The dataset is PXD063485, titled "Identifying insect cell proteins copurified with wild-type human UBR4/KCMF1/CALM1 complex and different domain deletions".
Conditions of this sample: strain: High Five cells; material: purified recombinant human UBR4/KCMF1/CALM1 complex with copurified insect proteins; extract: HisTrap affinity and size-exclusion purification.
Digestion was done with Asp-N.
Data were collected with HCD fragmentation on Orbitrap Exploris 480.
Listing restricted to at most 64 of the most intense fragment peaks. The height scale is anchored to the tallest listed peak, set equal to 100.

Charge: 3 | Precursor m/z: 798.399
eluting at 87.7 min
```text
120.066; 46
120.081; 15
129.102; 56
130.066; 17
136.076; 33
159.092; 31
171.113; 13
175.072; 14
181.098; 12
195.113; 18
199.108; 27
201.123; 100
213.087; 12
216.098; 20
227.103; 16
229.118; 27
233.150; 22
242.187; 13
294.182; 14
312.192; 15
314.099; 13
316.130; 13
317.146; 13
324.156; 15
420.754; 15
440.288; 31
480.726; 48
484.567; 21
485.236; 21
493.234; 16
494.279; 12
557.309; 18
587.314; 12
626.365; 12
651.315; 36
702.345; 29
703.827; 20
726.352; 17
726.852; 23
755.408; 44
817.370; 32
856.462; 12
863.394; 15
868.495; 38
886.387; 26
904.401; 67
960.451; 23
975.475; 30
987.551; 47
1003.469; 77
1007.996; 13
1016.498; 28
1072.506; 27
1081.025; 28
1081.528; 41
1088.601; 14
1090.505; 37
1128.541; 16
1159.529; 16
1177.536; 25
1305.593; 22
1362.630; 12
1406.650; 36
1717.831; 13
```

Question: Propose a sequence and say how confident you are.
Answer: DTRTIDDSVSSQTPTLKWEIT 0.99

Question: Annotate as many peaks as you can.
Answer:
* 120.066 = y1+
* 159.092 = imm. W
* 171.113 = int TP-CO
* 175.072 = int SS
* 181.098 = int TP-H2O
* 199.108 = int TP
* 201.123 = int ID-CO
* 216.098 = int SQ
* 229.118 = int ID
* 233.150 = y2+
* 242.187 = int LK
* 294.182 = int PTL-H2O
* 312.192 = int PTL
* 316.130 = int WE
* 317.146 = int SQT
* 440.288 = int PTLK
* 493.234 = b9-H2O++
* 494.279 = y8++
* 557.309 = int LKWE
* 587.314 = b5+
* 626.365 = int PTLKW
* 702.345 = b6+
* 703.827 = b13++
* 755.408 = int PTLKWE
* 817.370 = b7+
* 886.387 = b8-H2O+
* 904.401 = b8+
* 975.475 = a9+
* 987.551 = y8+
* 1003.469 = b9+
* 1007.996 = b18-NH3++
* 1016.498 = b18++
* 1081.025 = b19++
* 1081.528 = b19++ 13C
* 1088.601 = y9+
* 1090.505 = b10+
* 1159.529 = b11-H2O+
* 1177.536 = b11+
* 1305.593 = b12+
* 1406.650 = b13+
* 1717.831 = b16+

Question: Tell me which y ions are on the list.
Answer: y1, y2, y8 and y9.